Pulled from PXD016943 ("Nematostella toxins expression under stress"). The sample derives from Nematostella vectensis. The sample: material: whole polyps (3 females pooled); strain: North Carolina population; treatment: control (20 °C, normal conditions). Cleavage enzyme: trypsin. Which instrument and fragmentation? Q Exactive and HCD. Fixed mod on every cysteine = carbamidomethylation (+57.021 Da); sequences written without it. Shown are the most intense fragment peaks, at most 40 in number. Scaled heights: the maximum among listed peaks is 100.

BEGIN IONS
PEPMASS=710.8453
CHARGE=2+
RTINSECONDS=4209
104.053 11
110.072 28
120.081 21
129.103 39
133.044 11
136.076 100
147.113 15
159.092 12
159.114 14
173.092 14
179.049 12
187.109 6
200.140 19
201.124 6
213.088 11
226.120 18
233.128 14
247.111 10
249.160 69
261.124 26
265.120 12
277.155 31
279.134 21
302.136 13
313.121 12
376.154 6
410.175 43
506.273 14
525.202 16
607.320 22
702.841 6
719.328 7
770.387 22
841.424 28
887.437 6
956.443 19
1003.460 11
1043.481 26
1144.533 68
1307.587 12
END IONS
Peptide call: IYTSDAYTARPY (almost certain, 99%)
Modified residues: none
Formula: C65H93N15O21
Intensity explained: 57%
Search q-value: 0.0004
Protein match: Tight junction protein ZO-1 (NEMVEDRAFT_v1g242549, A7S398)
Position in protein: 732-743
Species: Nematostella vectensis
Marked peaks: 136.076 [immonium Y]; 173.092 [int TA]; 249.160 [a2]; 261.124 [y2-H2O]; 265.120 [int YT]; 277.155 [b2]; 279.134 [y2]; 506.273 [y4]; 607.320 [y5]; 770.387 [y6]; 841.424 [y7]; 956.443 [y8]; 1043.481 [y9]; 1144.533 [y10]; 1307.587 [y11]